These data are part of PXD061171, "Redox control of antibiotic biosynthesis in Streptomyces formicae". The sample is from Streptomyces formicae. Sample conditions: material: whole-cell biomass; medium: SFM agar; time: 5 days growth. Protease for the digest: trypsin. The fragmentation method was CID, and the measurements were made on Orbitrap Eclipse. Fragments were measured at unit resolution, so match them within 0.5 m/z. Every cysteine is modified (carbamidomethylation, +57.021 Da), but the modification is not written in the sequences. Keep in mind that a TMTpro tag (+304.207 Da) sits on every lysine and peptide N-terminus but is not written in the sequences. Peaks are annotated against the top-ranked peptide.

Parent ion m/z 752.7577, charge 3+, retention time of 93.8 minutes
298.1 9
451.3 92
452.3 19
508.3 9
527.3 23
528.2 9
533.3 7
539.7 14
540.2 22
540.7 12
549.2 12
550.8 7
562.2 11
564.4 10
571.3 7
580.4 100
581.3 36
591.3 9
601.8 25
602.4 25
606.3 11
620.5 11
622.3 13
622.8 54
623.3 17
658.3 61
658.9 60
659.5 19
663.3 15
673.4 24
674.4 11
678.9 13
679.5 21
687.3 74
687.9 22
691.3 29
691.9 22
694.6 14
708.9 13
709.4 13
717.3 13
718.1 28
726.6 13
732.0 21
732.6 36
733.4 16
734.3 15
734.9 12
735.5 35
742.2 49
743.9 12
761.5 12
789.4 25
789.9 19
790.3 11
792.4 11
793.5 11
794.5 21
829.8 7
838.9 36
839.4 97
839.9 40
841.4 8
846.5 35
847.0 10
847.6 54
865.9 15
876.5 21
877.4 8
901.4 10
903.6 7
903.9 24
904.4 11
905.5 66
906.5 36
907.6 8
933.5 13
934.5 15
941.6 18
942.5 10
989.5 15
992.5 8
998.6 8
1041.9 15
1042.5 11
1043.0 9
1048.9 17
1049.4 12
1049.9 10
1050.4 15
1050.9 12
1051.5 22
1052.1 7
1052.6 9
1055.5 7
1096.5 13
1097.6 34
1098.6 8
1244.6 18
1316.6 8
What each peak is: {"451.3": "y1 +K", "580.4": "y2 +E", "679.5": "y3 +V", "794.5": "y4 +D", "941.6": "y5 +F", "847.0": "y12 2+", "564.4": "b3 +TGT", "663.3": "b4 +V", "792.4": "b5 +E", "905.5": "b6 +L", "601.8": "b9 2+ +PAE", "658.3": "b10 2+ +I", "732.0": "b11 2+ +F", "789.4": "b12 2+ +D", "839.4": "b13 2+ +V", "903.6": "b14 2+ +E", "1055.5": "b8-H2O", "829.8": "b13-H2O 2+", "452.3": "y1 13C", "581.3": "y2 13C", "906.5": "b6 13C", "942.5": "y5 13C"}
Proposed sequence: TGTVELPAEIFDVEK
Estimated confidence: 99%
Elemental formula: C90[13C]14H168N18[15N]4O32
Intensity explained: 33%
Bonds covered: 10 of 14
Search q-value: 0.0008
Measured neutral mass: 2255.251 Da
Residues the ladder does not order: T1-T3, P7-E9